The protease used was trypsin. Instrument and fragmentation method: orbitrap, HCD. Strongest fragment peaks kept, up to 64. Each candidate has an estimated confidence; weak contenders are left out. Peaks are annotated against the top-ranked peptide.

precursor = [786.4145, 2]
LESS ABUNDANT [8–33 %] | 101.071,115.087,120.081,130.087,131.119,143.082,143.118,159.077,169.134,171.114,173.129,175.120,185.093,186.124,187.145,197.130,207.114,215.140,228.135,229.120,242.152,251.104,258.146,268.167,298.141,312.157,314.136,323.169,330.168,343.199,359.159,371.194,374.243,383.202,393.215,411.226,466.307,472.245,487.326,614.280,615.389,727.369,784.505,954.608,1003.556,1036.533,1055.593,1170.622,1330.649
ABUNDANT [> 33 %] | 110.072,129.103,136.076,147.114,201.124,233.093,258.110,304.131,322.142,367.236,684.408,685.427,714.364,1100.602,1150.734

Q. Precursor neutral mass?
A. The expression (m/z − 1.00728) × 2 evaluates to 1570.814 Da.

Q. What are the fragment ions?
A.
ion	m/z
imm. Q	101.07
a2	115.09
y1-H2O	129.10
y1-NH3	130.09
b2	143.08
y1	147.11
b3	258.11
a4	343.20
b4	371.19
y3	374.24
b5	472.25
y4	487.33
y5	615.39
y9	1003.56
y10	1100.60

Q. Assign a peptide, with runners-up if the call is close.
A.
1. AADLTPSETAQLNLK	0.99

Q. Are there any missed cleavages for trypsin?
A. Count: 0.

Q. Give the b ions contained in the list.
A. b2, b3, b4 and b5.

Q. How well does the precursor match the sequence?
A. Using the theoretical m/z of 786.4174, one obtains an error of -3.7 ppm.